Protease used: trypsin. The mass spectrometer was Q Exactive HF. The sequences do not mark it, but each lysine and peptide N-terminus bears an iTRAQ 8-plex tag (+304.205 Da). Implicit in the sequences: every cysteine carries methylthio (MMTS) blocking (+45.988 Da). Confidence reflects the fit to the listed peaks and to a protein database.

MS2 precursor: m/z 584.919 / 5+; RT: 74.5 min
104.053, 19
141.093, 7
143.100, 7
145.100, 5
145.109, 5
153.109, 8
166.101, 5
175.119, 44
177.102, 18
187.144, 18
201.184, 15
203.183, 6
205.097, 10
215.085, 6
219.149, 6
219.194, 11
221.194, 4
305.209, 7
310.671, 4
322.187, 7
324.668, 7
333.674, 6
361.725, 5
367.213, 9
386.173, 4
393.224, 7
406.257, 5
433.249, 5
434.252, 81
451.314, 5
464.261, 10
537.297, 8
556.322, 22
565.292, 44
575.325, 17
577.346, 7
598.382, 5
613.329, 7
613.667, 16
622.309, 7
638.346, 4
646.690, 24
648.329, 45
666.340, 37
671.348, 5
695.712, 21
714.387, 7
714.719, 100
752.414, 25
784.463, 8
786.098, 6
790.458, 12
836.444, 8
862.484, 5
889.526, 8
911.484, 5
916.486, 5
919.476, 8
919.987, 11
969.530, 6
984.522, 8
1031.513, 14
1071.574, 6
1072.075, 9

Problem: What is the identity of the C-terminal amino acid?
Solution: Residue: arginine (R).

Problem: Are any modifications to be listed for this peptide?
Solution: No modification to report.

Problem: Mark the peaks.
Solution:
104.053 → M immonium
175.119 → y(1)
177.102 → internal-GF-CO
205.097 → internal-GF
305.209 → whole tag
361.725 → y(3)++
406.257 → a(1)
434.252 → b(1)
537.297 → a(2)
556.322 → y(6)++
565.292 → b(2)
575.325 → y(11)+++
613.667 → y(12)+++
638.346 → a(3)
646.690 → y(13)+++
648.329 → b(3)-H2O
666.340 → b(3)
671.348 → y(8)++
695.712 → y(14)+++
714.719 → y(15)+++
752.414 → y(16)+++
786.098 → y(17)+++
790.458 → internal-IEKD
836.444 → b(5)
862.484 → y(11)++
911.484 → y(12)-NH3++
969.530 → y(13)++
1071.574 → y(15)++
1072.075 → y(15)++ 13C

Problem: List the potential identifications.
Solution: EMTLGFVDLLRDDFIEKDR
Confidence: 99%

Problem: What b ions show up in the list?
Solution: b1, b2, b3 and b5.

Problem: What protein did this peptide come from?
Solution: Ribulose bisphosphate carboxylase large chain (rbcL, P11383), residues 340 to 358 (shared; other genes: 5).

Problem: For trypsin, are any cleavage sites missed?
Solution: After R11 and K17; 2 in total.

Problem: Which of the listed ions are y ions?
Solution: y1, y3, y6, y8, y11, y12, y13, y14, y15, y16 and y17.